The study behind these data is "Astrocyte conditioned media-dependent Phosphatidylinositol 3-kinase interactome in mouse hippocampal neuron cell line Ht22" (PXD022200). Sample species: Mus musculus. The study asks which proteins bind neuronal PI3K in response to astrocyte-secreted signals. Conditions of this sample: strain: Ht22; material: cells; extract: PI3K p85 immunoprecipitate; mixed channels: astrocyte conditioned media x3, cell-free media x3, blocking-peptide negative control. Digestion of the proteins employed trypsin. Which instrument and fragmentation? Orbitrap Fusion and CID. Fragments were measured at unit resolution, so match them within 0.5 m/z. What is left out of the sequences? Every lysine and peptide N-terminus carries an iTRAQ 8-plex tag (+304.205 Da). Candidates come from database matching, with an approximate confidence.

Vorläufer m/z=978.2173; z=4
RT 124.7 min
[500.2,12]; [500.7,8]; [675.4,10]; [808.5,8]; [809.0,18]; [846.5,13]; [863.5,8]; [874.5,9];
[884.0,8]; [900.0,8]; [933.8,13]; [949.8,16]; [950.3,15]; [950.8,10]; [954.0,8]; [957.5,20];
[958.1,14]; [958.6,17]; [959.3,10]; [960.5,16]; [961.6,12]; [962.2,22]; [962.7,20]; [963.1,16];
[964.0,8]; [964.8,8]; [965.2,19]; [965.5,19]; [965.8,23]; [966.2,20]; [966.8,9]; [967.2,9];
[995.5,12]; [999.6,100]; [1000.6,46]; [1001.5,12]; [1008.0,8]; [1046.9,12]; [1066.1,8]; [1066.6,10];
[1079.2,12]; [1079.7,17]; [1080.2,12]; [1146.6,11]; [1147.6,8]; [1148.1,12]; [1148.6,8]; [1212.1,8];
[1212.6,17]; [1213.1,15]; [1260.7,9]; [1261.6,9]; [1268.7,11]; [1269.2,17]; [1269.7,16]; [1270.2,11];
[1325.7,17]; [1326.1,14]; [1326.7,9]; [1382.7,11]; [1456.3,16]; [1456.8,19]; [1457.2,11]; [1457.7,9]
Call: ADNN[Deamidated]FNKEQQN[Deamidated]AFYEILNM[Oxidation]PNLNEEQR (confidence 10%); or ADN[Deamidated]NFNKEQQN[Deamidated]AFYEILNM[Oxidation]PNLNEEQR (confidence 10%); or ADNNFN[Deamidated]KEQQN[Deamidated]AFYEILNM[Oxidation]PNLNEEQR (confidence 10%); or ADNNFNKEQQ[Deamidated]N[Deamidated]AFYEILNM[Oxidation]PNLNEEQR (confidence 10%)
Neutral mass: 3908.840 Da
Fragment annotation, assuming the first:
m/z 500.2: y8(2+)
m/z 675.4: y5
m/z 808.5: y13(2+)
m/z 900.0: b10(2+)
m/z 957.5: b11(2+)
m/z 999.6: y8
m/z 1000.6: y8+i
m/z 1066.6: b13(2+)
m/z 1146.6: y9
m/z 1147.6: y9+i
m/z 1148.1: b14(2+)
m/z 1212.6: b15(2+)
m/z 1260.7: y10
m/z 1261.6: y10+i
m/z 1269.2: b16(2+)
m/z 1325.7: b17(2+)
m/z 1382.7: b18(2+)
m/z 1456.3: b19(2+) or y21-18(2+)